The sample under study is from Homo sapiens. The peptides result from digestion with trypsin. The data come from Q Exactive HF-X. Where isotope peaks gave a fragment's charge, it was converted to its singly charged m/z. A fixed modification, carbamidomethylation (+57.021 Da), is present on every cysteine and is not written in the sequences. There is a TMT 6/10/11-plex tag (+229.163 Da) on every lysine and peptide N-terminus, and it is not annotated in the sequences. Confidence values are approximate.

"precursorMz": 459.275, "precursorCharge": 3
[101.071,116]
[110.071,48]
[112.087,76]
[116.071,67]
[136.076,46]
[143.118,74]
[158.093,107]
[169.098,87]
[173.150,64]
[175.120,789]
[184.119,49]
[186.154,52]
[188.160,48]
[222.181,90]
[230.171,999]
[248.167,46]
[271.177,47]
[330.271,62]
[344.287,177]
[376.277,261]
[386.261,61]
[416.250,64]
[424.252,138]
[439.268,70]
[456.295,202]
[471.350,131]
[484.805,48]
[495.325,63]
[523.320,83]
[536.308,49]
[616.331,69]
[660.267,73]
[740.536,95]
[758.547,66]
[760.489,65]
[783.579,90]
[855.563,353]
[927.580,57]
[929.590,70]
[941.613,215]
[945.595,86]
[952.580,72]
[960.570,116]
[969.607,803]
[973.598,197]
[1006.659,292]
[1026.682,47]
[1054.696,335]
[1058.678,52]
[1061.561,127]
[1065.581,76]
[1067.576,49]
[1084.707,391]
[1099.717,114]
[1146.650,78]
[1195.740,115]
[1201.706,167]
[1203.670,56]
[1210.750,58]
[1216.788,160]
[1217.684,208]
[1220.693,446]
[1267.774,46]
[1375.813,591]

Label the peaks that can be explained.
  175.120 y1 +R
  760.489 y4 +KLD
  960.570 y6 +AE
  416.250 b1 +W
  616.331 b3 +AE
  973.598 b4 +K
  1201.706 b6 +LD
  158.093 y1-NH3
  945.595 a4
  1375.813 p
  112.087 immonium R-NH3
  230.171 whole tag

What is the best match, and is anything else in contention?
WAEKLDR
Confidence: 85%
Other possibilities: something unlisted 15%

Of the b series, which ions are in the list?
b1, b3, b4 and b6.

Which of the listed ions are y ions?
y1, y4 and y6.

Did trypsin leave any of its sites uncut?
1 skipped, after K4.